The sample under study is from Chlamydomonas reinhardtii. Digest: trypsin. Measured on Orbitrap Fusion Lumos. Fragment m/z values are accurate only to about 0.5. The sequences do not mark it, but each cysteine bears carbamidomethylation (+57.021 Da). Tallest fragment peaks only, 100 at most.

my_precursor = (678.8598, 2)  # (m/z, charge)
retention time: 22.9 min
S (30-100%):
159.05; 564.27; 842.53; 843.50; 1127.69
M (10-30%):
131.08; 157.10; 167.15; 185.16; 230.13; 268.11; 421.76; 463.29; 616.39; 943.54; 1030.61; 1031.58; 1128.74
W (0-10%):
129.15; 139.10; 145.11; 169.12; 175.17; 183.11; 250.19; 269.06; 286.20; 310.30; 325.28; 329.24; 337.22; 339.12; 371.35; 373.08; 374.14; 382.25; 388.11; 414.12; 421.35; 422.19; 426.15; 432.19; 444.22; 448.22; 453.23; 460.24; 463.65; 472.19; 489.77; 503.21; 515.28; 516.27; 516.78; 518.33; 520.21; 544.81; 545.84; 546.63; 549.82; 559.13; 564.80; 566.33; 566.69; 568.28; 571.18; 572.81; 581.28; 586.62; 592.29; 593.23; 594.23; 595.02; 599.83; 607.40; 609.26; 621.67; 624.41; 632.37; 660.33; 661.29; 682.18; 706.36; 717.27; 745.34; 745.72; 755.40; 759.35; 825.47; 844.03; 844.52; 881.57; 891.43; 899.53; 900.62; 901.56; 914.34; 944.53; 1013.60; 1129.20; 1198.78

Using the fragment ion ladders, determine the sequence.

A neutral mass of 1355.705 Da follows from the precursor at m/z 678.8598 with charge 2+.

Reading from the C-terminal end, the y series starts at water plus a proton (19.018):
y1 175.17: +156.15 = R
y(n) 503.21: +328.04 = a gap, left open
y(n) 616.39: +113.18 = L/I
y(n) 745.34: +128.95 = E
y(n) 842.53: +97.19 = P
y(n) 943.54: +101.01 = T
y(n) 1030.61: +87.07 = S
y(n) 1127.69: +97.08 = P
From the last y ion up to MH+: 229.02 = maybe D + N, or K/Q + T; order not shown

b ladder (N-terminus first), start = proton (1.007):
b2 159.05: +158.04 = maybe A + S, or G + T; order not shown
b3 230.13: +71.08 = A
b5 414.12: +183.99 = maybe A + L/I, or P + S; order not shown
b6 515.28: +101.16 = T

Combined: [gap 158.04]APSTPEL[gap 328.04]R. These steps give only the mass of each gap. Any L could be I.

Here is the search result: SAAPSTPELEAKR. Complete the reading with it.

SA weighs 158.069, for the gap of 158.04.
EAK weighs 328.175, for the gap of 328.04.
Whole peptide: calculated 1355.704 Da, measured 1355.705.

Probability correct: 99%
Fragment assignments: y1 (175.17); y4 (503.21); y5 (616.39); y6 (745.34); y7 (842.53); y7++ (421.76); y8 (943.54); y9 (1030.61); y10 (1127.69); y10++ (564.27); b2 (159.05); b3 (230.13); b5 (414.12); b6 (515.28); y1-H2O (157.10); y2-NH3 (286.20); y7-NH3 (825.47); y8-H2O++ (463.29); b7-H2O (594.23); a2 (131.08); y7 isotope (843.50); y8 isotope (944.53); y9 isotope (1031.58); y10 isotope (1128.74)